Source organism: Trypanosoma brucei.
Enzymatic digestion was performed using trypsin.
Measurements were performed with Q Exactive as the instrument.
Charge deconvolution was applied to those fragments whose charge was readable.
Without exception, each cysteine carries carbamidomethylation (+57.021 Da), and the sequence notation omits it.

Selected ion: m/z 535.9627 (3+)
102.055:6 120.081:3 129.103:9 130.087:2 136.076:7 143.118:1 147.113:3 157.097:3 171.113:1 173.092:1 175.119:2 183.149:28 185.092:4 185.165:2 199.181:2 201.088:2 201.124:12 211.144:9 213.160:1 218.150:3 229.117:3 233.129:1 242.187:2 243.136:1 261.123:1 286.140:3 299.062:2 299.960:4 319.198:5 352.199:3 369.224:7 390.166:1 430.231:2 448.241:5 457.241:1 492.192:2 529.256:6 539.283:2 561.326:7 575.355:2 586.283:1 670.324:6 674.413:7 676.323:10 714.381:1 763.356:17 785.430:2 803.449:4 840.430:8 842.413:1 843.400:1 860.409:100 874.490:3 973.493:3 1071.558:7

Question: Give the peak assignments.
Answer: 147.113 y1 +K | 218.150 y2 +A | 319.198 y3 +T | 448.241 y4 +E | 561.326 y5 +I | 674.413 y6 +L | 803.449 y7 +E | 874.490 y8 +A | 242.187 b2 +LK | 129.103 y1-H2O | 130.087 y1-NH3 | 201.124 y2-NH3 | 430.231 y4-H2O | 714.381 b6-H2O | 102.055 immonium E | 136.076 immonium Y

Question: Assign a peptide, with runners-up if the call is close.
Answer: LKTPYEAELIETAK
Reliability: confident, 99%
Next best: nothing close

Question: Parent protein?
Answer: Fructose-bisphosphate aldolase, glycosomal (ALD, P07752), residues 18 to 31.

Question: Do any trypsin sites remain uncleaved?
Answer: The missed-cleavage count is 1, with no cut after K2.